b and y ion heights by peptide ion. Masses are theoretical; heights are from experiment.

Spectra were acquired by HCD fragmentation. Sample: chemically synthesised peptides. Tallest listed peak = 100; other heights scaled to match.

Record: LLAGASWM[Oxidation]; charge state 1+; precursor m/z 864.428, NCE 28
166.05 100 y1
227.18 8 b2
352.13 76 y2
355.23 7 b4
426.27 15 b5
439.16 69 y3
510.20 13 y4
513.30 23 b6
567.22 30 y5
638.26 43 y6
699.38 11 b7

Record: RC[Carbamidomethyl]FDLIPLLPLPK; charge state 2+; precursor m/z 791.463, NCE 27
147.11 3 y1
244.17 100 y2
357.25 2 y3
451.73 9 b7++
454.30 58 y4
508.27 10 b8++
564.82 14 b9++
567.39 5 y5
579.23 18 b4
613.34 9 b10++
692.32 4 b5
777.52 24 y7
805.40 42 b6
890.61 2 y8
1003.69 13 y9
1015.54 20 b8
1128.62 73 b9
1338.76 61 b11
1425.82 1 y12

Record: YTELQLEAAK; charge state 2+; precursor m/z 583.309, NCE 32
147.11 18 y1
218.15 20 y2
265.12 42 b2
289.19 33 y3
386.73 2 y7++
394.16 15 b3
418.23 32 y4
507.24 4 b4
531.31 49 y5
635.30 2 b5
659.37 61 y6
772.46 74 y7
901.50 100 y8
1002.55 52 y9